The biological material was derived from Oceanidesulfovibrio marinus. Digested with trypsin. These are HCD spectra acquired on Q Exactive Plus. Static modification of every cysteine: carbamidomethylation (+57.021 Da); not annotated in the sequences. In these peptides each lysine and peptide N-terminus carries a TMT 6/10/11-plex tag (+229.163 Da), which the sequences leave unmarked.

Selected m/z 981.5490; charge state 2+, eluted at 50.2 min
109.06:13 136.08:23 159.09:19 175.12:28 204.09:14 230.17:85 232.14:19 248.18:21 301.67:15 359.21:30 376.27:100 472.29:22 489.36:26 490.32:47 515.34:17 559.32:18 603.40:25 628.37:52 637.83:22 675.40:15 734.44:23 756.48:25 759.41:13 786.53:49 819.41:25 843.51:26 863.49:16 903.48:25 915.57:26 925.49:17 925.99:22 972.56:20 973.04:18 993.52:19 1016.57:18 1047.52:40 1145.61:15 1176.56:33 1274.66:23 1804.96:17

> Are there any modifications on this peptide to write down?
None to report.

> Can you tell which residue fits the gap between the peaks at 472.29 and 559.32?
Gap of 87.03 observed, consistent with residue mass 87.03 for serine (S).

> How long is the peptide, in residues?
The peptide is 13 residues long.

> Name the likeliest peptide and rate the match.
- ELSMELDEPSLLK: firm, 99%

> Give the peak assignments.
230.17 intact tag, 359.21 b1+, 376.27 y1+, 472.29 b2+, 489.36 y2+, 559.32 b3+, 786.53 y5+, 819.41 b5+, 915.57 y6+, 973.04 precursor-NH3++, 1047.52 b7+, 1176.56 b8+

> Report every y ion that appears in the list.
y1, y2, y5 and y6.

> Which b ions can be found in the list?
b1, b2, b3, b5, b7 and b8.